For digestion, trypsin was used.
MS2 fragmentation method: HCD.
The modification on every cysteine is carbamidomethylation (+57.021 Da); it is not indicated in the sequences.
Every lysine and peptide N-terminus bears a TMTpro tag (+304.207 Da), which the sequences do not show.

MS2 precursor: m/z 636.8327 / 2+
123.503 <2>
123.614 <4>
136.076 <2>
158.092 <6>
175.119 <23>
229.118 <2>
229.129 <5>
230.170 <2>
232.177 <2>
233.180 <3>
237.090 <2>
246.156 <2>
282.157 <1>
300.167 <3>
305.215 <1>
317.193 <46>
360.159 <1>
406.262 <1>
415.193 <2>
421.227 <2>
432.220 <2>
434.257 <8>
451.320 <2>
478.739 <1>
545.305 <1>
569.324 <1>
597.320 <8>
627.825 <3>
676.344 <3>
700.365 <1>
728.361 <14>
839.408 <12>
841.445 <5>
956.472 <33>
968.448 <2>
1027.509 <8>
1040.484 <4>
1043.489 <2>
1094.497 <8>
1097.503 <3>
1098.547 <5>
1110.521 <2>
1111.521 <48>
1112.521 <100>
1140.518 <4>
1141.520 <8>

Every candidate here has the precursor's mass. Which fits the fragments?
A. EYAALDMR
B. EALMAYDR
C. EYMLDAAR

(C)
Totals of matched b and y ions: 6 for A, 4 for B and 14 for C.

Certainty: 0.99
Identified fragments: imm Y = 136.076, y1-17 = 158.092, y1 = 175.119, int LD = 229.118, y2-17 = 229.129, y2 = 246.156, y3-17 = 300.167, cleaved tag = 305.215, y3 = 317.193, int MLD = 360.159, a1 = 406.262, y4-17 = 415.193, y4 = 432.220, b1 = 434.257, y5 = 545.305, a2 = 569.324, b2 = 597.320, parent-18^2+ = 627.825, y6 = 676.344, a3 = 700.365, b3 = 728.361, y7 = 839.408, b4 = 841.445, b5 = 956.472, b6 = 1027.509, b7 = 1098.547